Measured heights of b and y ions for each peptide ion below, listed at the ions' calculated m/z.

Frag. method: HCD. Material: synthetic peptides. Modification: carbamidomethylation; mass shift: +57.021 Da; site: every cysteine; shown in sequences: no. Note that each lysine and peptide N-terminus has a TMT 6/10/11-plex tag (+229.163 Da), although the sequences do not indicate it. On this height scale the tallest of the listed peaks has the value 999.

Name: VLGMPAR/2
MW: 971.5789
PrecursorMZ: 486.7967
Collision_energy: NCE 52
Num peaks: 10
175.119 889 y1
246.156 40 y2
329.239 619 b1
343.209 190 y3
442.323 400 b2
474.249 50 y4
499.344 999 b3
531.271 60 y5
630.385 120 b4
644.355 90 y6

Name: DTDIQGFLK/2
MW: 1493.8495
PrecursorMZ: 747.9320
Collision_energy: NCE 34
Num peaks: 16
345.197 490 b1
376.276 739 y1
446.245 130 b2
489.360 260 y2
561.272 999 b3
636.428 80 y3
674.356 180 b4
693.450 270 y4
802.414 160 b5
821.508 130 y5
859.436 100 b6
934.592 170 y6
1006.504 100 b7
1049.619 30 y7
1119.588 50 b8
1150.667 50 y8

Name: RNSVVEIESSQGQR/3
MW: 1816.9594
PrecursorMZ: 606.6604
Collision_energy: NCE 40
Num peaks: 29
175.119 549 y1
193.639 60 b1²⁺
250.661 80 b2²⁺
294.177 400 b3²⁺
303.178 30 y2
343.711 270 b4²⁺
360.199 210 y3
386.271 50 b1
393.245 230 b5²⁺
457.766 999 b6²⁺
488.258 100 y4
500.314 100 b2
514.309 170 b7²⁺
566.783 50 y10²⁺
575.290 230 y5
578.830 190 b8²⁺
587.346 90 b3
622.346 80 b9²⁺
662.322 669 y6
665.862 30 b10²⁺
686.415 190 b4
729.891 30 b11²⁺
785.483 120 b5
791.364 589 y7
904.448 270 y8
914.526 370 b6
1033.491 210 y9
1132.559 90 y10
1156.652 30 b8

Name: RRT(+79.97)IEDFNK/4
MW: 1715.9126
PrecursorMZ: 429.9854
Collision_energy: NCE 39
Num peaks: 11
241.800 80 b3³⁺
271.690 120 b2²⁺
322.509 90 b5³⁺
360.852 260 b6³⁺
376.276 999 y1
418.739 50 b4²⁺
483.260 420 b5²⁺
490.319 470 y2
540.774 579 b6²⁺
614.308 30 b7²⁺
637.387 40 y3

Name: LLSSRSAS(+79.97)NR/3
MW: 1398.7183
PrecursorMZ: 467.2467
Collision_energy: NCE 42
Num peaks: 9
175.119 989 y1
289.162 220 y2
343.254 999 b1
393.755 340 b5²⁺
437.271 100 b6²⁺
456.338 659 b2
472.790 110 b7²⁺
543.370 440 b3
630.402 120 b4

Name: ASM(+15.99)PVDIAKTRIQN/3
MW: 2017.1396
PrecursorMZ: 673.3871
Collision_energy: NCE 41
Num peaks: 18
133.061 70 y1
261.119 60 y2
301.207 549 b1
374.203 30 y3
388.239 579 b2
494.809 50 y6²⁺
530.327 130 y7²⁺
535.275 360 b3
586.869 999 y8²⁺
631.352 100 y5
644.383 60 y9²⁺
742.443 260 y11²⁺
846.423 80 b6
988.610 50 y6
1059.647 100 y7
1172.731 40 y8
1287.758 60 y9
1483.879 10 y11

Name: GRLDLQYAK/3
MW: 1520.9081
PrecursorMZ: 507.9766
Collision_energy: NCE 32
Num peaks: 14
222.150 30 b2²⁺
305.692 20 y3²⁺
336.206 999 b4²⁺
376.276 140 y1
392.748 50 b5²⁺
426.263 20 y5²⁺
447.313 230 y2
456.777 150 b6²⁺
538.309 60 b7²⁺
573.827 30 b8²⁺
610.376 160 y3
671.404 20 b4
738.435 30 y4
851.519 120 y5

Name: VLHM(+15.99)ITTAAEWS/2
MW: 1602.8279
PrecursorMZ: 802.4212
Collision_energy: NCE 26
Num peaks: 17
292.129 90 y2
421.172 20 y3
442.323 10 b2
470.778 80 b6²⁺
521.302 80 b7²⁺
556.820 150 b8²⁺
579.382 40 b3
592.339 350 b9²⁺
656.860 999 b10²⁺
726.417 50 b4
749.900 240 b11²⁺
839.501 90 b5
940.549 60 b6
1041.596 40 b7
1112.634 90 b8
1183.671 130 b9
1312.713 250 b10

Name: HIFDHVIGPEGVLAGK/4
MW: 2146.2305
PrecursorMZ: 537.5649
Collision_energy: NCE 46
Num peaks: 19
367.229 190 b1
371.708 90 b4²⁺
376.276 150 y1
433.297 879 y2
440.237 999 b5²⁺
480.313 160 b2
489.772 240 b6²⁺
504.334 649 y3
546.314 40 b7²⁺
574.824 90 b8²⁺
617.418 120 y4
627.382 110 b3
687.872 20 b10²⁺
716.383 10 b11²⁺
742.409 619 b4
879.467 230 b5
978.536 80 b6
1091.620 30 b7
1148.641 20 b8

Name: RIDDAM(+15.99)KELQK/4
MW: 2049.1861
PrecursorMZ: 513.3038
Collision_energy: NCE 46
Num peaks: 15
193.639 220 b1²⁺
250.181 20 b2²⁺
307.695 999 b3²⁺
365.208 739 b4²⁺
376.276 519 y1
386.271 120 b1
400.727 70 b5²⁺
499.355 30 b2
504.334 430 y2
552.363 130 y5²⁺
614.382 140 b3
617.418 270 y3
729.409 290 b4
746.461 160 y4
800.446 80 b5

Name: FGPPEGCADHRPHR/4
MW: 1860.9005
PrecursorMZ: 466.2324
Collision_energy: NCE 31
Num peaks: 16
175.119 90 y1
351.699 340 y5²⁺
369.174 20 y9³⁺
377.239 50 b1
409.231 50 y3
434.260 999 b2
444.731 30 y7²⁺
524.746 30 y8²⁺
531.313 50 b3
553.257 250 y9²⁺
617.778 130 y10²⁺
649.295 30 b10²⁺
666.305 320 y11²⁺
702.391 70 y5
757.408 20 b5
814.430 10 b6